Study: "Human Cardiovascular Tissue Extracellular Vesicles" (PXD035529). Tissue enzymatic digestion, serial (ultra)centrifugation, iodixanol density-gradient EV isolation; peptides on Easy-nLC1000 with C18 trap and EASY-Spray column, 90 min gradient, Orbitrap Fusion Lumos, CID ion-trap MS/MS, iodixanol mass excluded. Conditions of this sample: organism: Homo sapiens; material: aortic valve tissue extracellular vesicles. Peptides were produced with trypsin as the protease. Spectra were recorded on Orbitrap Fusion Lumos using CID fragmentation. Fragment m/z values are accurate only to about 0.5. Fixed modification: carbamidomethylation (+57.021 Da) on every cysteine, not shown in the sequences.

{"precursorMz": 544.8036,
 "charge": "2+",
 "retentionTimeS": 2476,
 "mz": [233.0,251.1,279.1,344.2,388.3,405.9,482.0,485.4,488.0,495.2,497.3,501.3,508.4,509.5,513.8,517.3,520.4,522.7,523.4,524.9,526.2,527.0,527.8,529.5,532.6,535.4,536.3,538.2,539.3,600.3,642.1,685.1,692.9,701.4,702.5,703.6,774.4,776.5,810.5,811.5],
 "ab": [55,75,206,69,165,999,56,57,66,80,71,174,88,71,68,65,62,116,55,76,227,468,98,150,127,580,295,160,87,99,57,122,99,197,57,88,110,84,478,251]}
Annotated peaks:
ion	m/z
a2	251.1
b2	279.1
y4	388.3
y8(2+)	405.9
y5	501.3
precursor-18(2+)	535.4
y6	600.3
b6	701.4
b6 13C	702.5
y8	810.5
y8 13C	811.5
Proposed peptide: YDPIVLSPGK - highly likely, 90%
Molecular formula: C51H81N11O15
Calculated mass: 1087.5914 Da
Precursor mass error: +1.2 ppm
Bond coverage: 4 of 9
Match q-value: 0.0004
Source protein: N-acetylmuramoyl-L-alanine amidase (amiC_1, A0A4U9RSF8)
Organism: Hathewaya histolytica